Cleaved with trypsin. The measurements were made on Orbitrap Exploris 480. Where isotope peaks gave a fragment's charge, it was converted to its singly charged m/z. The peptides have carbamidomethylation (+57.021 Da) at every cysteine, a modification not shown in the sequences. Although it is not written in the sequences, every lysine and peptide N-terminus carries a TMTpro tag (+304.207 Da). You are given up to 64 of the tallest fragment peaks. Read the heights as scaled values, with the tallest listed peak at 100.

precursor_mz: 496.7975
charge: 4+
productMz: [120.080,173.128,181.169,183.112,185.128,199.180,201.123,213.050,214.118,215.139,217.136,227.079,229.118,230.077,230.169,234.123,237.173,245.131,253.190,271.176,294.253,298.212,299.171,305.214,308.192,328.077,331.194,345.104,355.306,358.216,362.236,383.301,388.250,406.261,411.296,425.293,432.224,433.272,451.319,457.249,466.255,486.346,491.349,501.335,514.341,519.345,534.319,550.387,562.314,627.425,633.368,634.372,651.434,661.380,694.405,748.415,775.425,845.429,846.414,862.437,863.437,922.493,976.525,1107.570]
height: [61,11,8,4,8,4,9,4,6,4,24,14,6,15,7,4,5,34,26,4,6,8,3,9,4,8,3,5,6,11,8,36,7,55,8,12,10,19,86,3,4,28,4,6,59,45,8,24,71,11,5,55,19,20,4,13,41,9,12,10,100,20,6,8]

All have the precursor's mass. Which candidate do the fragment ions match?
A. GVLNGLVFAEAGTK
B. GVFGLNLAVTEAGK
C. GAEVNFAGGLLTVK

Select C (GAEVNFAGGLLTVK). The b and y ion matches total 2 for A, 2 for B and 10 for C.

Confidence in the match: 99%
Identified fragments: imm. F 120.080; int(AGGL) 299.171; tag ion 305.214; b1 362.236; int(VNFA) 432.224; b2 433.272; y1 451.319; a3 534.319; y2 550.387; b3 562.314; y3 651.434; b4 661.380; b5 775.425; b6 922.493; b9 1107.570